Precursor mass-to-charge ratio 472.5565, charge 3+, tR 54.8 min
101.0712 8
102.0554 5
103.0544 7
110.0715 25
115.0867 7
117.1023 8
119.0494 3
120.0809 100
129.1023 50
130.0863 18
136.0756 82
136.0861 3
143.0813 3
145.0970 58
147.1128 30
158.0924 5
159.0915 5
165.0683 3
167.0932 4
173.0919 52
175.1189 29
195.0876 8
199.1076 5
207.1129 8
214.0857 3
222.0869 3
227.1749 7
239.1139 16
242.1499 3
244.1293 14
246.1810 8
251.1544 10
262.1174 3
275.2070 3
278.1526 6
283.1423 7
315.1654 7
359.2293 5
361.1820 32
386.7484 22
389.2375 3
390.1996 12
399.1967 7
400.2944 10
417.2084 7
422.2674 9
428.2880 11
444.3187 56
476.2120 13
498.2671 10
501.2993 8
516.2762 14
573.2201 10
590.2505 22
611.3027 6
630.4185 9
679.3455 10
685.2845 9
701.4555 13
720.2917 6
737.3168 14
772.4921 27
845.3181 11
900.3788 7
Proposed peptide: KSNSVYFNDGER - very high, 99%
Formula: C60H90N18O22
Precursor mass error: -0.0 ppm
Explained intensity: 38%
Source protein: Anoctamin (TRIADDRAFT_54261, B3RRJ5)
Residues: 90-101
Neutral mass: 1414.648 Da
Assigned peaks:
101.0712 8 none
102.0554 5 Imm-E
103.0544 7 none
110.0715 25 none
115.0867 7 none
117.1023 8 none
119.0494 3 none
120.0809 100 Imm-F
129.1023 50 none
130.0863 18 none
136.0756 82 Imm-Y
136.0861 3 none
143.0813 3 none
145.0970 58 none
147.1128 30 none
158.0924 5 y1-NH3
159.0915 5 none
165.0683 3 none
167.0932 4 none
173.0919 52 none
175.1189 29 y1
195.0876 8 none
199.1076 5 b2-NH3
207.1129 8 none
214.0857 3 none
222.0869 3 none
227.1749 7 none
239.1139 16 none
242.1499 3 none
244.1293 14 none
246.1810 8 none
251.1544 10 none
262.1174 3 none
275.2070 3 none
278.1526 6 none
283.1423 7 none
315.1654 7 none
359.2293 5 none
361.1820 32 y3
386.7484 22 none
389.2375 3 none
390.1996 12 none
399.1967 7 b4-H2O
400.2944 10 none
417.2084 7 b4
422.2674 9 none
428.2880 11 none
444.3187 56 none
476.2120 13 y4
498.2671 10 b5-H2O
501.2993 8 none
516.2762 14 b5
573.2201 10 y5-NH3
590.2505 22 y5
611.3027 6 none
630.4185 9 none
679.3455 10 b6
685.2845 9 none
701.4555 13 none
720.2917 6 y6-NH3
737.3168 14 y6
772.4921 27 none
845.3181 11 none
900.3788 7 y7
Probably mixed in: TAAALKLEK, 2+, precursor 472.79. Ions: 147.1128 [y1] | 173.0919 [b2] | 244.1293 [b3] | 315.1654 [b4] | 389.2375 [y3] | 630.4185 [y5] | 701.4555 [y6] | 772.4921 [y7]

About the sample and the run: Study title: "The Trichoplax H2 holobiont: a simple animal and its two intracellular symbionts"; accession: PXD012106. The sample was obtained from Trichoplax sp. H2. Protease: trypsin. Spectra from Q Exactive, fragmentation method HCD.